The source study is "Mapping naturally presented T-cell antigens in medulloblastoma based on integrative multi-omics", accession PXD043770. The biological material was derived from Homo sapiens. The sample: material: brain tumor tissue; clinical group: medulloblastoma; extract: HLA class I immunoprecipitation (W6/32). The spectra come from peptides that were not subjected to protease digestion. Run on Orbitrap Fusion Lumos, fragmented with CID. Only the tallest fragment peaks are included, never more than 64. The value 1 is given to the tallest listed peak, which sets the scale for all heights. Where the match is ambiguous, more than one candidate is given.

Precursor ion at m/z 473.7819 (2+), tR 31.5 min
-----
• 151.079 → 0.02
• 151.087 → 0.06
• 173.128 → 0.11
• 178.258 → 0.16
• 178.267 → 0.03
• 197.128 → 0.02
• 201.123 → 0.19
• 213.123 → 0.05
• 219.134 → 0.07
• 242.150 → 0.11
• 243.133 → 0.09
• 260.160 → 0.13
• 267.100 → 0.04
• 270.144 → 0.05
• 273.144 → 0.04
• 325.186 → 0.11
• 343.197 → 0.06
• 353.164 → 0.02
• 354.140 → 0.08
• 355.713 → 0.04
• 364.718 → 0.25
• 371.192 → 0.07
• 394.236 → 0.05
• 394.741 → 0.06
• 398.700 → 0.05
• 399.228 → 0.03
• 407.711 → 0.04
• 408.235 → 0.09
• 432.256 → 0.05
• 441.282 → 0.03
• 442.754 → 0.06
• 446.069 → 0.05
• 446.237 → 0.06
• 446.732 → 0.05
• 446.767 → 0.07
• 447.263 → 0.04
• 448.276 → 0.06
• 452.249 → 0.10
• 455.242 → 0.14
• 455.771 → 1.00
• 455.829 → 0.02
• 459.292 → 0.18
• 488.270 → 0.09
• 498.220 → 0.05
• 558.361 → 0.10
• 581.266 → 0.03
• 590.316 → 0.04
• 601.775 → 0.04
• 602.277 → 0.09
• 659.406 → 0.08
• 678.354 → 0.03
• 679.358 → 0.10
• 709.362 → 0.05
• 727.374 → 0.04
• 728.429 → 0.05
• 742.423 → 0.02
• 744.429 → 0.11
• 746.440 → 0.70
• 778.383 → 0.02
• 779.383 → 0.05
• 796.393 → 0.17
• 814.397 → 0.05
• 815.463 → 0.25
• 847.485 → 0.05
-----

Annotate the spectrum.
459.292 -> y4, 558.361 -> y5 +V, 659.406 -> y6 +T, 746.440 -> y7 +S, 847.485 -> y8 +T, 201.123 -> b2 +VT, 488.270 -> b5 +STV, 744.429 -> b7 +KQ, 815.463 -> b8 +A, 408.235 -> b8 2+, 441.282 -> y4-H2O, 728.429 -> y7-H2O, 364.718 -> y7-H2O 2+, 270.144 -> b3-H2O, 371.192 -> b4-H2O, 399.228 -> b8-H2O 2+, 173.128 -> a2, 260.160 -> a3

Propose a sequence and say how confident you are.
1. VTSTVKQAL: 99%

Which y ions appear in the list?
y4, y5, y6, y7 and y8.

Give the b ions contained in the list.
b2, b5, b7 and b8.